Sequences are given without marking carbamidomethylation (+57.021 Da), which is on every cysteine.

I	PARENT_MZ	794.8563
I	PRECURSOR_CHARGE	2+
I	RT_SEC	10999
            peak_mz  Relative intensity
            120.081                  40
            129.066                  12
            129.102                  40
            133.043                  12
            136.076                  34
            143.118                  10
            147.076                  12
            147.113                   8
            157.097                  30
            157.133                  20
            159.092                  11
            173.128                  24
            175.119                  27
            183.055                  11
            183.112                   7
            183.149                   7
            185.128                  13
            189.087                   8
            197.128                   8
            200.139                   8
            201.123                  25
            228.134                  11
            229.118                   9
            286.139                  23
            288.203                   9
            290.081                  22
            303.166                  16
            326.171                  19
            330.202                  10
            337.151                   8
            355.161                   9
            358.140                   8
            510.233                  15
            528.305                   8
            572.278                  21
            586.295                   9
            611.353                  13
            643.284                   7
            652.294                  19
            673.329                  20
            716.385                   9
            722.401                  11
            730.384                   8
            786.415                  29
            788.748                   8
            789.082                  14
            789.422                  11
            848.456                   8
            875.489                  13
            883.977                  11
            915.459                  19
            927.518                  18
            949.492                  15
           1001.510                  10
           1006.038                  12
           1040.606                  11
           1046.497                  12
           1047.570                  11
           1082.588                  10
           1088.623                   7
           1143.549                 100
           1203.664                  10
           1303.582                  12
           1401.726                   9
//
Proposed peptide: GVECPMELSTYFR - 99%
Modifications: only the fixed ones; Molecular formula: C69H105N17O22S2; Precursor mass error: -5.1 ppm; Explained intensity: 56%
Fragment ions:
- 120.081: imm. F
- 129.102: a2
- 133.043: imm. C(cam)
- 136.076: imm. Y
- 157.097: b2
- 173.128: internal LS-28
- 175.119: y1
- 183.112: internal LS-18
- 189.087: internal ST
- 201.123: internal LS
- 229.118: internal VE
- 286.139: b3
- 290.081: internal EC
- 358.140: internal PME
- 572.278: y9(2+)
- 586.295: y4
- 643.284: y10-18(2+)
- 652.294: y10(2+)
- 673.329: y5
- 786.415: y6
- 915.459: y7
- 1046.497: y8
- 1143.549: y9
- 1303.582: y10

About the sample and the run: Experimental condition: organism: Synechococcus; treatment: uninfected. Digestion of the proteins employed trypsin. Tandem mass spectra were obtained on Q Exactive by means of HCD fragmentation.